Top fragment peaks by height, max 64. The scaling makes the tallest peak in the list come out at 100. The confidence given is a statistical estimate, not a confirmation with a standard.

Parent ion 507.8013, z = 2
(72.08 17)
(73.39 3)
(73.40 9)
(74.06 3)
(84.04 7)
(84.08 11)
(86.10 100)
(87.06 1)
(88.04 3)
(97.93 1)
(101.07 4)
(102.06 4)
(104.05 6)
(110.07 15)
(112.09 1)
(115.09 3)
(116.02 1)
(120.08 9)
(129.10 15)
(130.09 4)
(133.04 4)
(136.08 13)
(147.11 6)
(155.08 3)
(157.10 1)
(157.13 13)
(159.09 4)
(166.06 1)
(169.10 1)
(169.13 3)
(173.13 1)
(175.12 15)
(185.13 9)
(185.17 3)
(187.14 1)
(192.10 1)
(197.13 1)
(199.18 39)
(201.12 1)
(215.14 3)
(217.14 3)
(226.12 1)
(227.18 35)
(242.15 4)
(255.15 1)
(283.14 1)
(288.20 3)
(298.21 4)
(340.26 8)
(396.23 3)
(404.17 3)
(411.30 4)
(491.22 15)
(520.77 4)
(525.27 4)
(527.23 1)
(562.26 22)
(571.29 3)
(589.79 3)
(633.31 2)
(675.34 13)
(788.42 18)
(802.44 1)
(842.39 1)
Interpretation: IIILAGGSDR
How sure: 99%
Other possibilities: nothing close
Modifications: none | Intensity explained: 61% | Bond coverage: 5 of 9 | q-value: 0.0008 | Source protein: Uncharacterized protein (NEMVEDRAFT_v1g231809, A7RHG1) | Protein's organism: Nematostella vectensis | Precursor neutral mass: 1013.588 Da | Order not shown by the fragments: G6-D9
Peak assignments:
ion	m/z
imm(L/I)	86.10
imm(D)	88.04
imm(R-NH3)	112.09
internal LA-CO	157.13
y1	175.12
internal LA	185.13
a2	199.18
b2	227.18
internal LAG	242.15
internal ILA	298.21
b3	340.26
internal IILA	411.30
y5	491.22
y6	562.26
y7	675.34
y8	788.42

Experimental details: The sample was obtained from Nematostella vectensis. The protein sample was treated with trypsin for digestion. Fragmentation was carried out by HCD, with Q Exactive as the instrument.